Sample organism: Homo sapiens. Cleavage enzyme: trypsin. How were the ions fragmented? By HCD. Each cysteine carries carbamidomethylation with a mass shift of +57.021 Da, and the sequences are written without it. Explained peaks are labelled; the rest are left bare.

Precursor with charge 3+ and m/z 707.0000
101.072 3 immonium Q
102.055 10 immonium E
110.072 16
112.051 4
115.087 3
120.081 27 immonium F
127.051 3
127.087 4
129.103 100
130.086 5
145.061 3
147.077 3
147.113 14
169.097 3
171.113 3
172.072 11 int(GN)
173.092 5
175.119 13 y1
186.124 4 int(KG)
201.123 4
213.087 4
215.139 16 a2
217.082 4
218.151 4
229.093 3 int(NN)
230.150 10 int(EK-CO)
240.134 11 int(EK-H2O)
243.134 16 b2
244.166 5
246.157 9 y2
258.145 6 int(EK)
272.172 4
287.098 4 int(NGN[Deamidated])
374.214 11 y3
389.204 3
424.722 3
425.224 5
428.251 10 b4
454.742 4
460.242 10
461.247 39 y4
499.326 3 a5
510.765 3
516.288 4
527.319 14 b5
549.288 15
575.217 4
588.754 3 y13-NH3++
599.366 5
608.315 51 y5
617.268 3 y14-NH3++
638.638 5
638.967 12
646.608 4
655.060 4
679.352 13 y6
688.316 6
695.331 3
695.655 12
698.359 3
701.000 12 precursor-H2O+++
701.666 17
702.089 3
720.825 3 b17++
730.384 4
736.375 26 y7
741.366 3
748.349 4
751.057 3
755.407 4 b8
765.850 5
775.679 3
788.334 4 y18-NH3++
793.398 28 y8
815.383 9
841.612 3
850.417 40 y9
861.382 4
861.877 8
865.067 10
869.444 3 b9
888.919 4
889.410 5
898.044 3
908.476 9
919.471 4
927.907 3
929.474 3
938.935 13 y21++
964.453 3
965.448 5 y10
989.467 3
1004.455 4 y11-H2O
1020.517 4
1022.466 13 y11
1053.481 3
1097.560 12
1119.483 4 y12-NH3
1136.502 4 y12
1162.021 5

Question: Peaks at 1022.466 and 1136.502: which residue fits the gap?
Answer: Gap of 114.036 observed, consistent with residue mass 114.043 for asparagine (N).

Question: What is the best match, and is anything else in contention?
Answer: IEKGVGGNNGGNGN[Deamidated]GGGAFSQAR, near certain